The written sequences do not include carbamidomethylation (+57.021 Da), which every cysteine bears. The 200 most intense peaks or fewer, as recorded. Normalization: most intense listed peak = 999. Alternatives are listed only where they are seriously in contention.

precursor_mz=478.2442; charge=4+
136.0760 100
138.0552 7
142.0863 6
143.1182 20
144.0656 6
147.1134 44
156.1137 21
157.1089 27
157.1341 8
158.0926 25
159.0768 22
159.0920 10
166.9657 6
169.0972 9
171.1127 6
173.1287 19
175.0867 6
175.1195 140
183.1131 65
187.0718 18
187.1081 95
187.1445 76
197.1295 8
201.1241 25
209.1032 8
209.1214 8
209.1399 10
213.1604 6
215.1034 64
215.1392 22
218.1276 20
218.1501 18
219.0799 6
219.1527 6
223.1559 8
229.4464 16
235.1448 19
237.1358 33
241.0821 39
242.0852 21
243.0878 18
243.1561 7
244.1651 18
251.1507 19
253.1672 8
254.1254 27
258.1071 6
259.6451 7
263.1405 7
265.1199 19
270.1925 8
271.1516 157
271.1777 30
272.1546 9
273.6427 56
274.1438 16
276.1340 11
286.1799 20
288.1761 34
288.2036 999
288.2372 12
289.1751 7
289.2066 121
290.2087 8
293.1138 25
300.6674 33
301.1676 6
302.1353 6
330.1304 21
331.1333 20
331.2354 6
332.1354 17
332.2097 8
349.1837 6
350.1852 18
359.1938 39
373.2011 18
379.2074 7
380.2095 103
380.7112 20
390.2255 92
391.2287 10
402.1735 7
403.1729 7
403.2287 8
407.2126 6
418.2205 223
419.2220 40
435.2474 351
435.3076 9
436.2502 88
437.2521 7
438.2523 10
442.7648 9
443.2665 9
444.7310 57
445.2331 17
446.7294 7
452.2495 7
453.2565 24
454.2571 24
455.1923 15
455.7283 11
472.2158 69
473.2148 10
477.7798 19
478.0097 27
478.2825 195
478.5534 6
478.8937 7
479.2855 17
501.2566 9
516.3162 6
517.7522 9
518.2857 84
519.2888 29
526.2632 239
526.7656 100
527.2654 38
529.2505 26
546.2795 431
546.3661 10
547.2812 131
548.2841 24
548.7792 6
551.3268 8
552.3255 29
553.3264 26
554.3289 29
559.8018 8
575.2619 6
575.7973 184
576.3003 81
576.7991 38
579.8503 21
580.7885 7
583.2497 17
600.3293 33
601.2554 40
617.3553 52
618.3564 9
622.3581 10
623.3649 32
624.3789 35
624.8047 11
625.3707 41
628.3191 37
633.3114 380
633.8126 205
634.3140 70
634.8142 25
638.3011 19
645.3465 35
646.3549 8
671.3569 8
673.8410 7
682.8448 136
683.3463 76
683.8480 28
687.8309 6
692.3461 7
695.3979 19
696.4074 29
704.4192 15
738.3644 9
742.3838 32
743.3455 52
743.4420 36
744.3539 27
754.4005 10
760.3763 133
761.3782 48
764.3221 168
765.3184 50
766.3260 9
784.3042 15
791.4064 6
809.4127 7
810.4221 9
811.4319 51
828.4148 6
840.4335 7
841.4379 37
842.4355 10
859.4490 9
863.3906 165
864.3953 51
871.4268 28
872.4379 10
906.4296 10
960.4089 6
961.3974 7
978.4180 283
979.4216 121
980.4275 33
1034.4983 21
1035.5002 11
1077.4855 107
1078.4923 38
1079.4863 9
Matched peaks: y1 +R = 175.12, y2 +I = 288.20, y3 +D = 403.23, y6++ +ARE = 380.21, y7++ +E = 444.73, y8++ +Y = 526.26, y9++ +V = 575.80, y10++ +D = 633.31, y11++ +V = 682.84, b2 +RN = 271.15, b3 +F = 418.22, b4 +Q = 546.28, b4++ = 273.64, b5 +V = 645.35, b6 +D = 760.38, b7 +V = 859.45, y1-H2O = 157.11, y1-NH3 = 158.09, y2-H2O = 270.19, y2-NH3 = 271.18, y6-NH3 = 742.38, y7-NH3 = 871.43, y8-NH3 = 1034.50, y8-NH3++ = 517.75, y11-H2O++ = 673.84, y12-NH3++ = 738.36, b2-NH3 = 254.13, b4-NH3 = 529.25, b5-NH3 = 628.32, b6-NH3 = 743.35, b7-H2O = 841.44, a2 = 243.16, a3 = 390.23, a4 = 518.29, a5 = 617.36, VD-CO internal = 187.11, VD internal = 215.10, VY-CO internal = 235.14, VY internal = 263.14, YE-CO internal = 265.12, FQ internal = 276.13, YE internal = 293.11, ARED internal = 472.22, immonium Y = 136.08, b2 13C = 272.15, b4++ 13C = 274.14, y2 13C = 289.21, y2 13C2 = 290.21, y6++ 13C = 380.71, a3 13C = 391.23, b3 13C = 419.22, y7++ 13C = 445.23, ARED internal 13C = 473.21, a4 13C = 519.29, y8++ 13C = 526.77, y8++ 13C2 = 527.27, b4 13C = 547.28, b4 13C2 = 548.28, y9++ 13C = 576.30, y9++ 13C2 = 576.80, a5 13C = 618.36, y10++ 13C = 633.81, y10++ 13C2 = 634.31, y10++ 13C3 = 634.81, b5 13C = 646.35, y11++ 13C = 683.35, y11++ 13C2 = 683.85, b6-NH3 13C = 744.35, b6 13C = 761.38, b7-H2O 13C = 842.44, y7-NH3 13C = 872.44, y8-NH3 13C = 1035.50
Proposed peptide: RNFQVDVYEAREDIR
Probability correct: 99%
PTMs: none; Calculated mass: 1908.9442 Da; Error: +1.8 ppm; Backbone bonds with an ion: 11 of 14; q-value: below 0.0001; Source protein: Kynurenine 3-monooxygenase (Kmo, Q91WN4); Precursor neutral mass: 1908.948 Da; Stretches of unproven order: R1-N2, A10-E12

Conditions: Sample from Mus musculus. Conditions of this sample: material: primary hepatocytes; genotype: liver-specific Cluh knockout. The digesting enzyme was trypsin. Instrument: Q Exactive (fragmentation by HCD).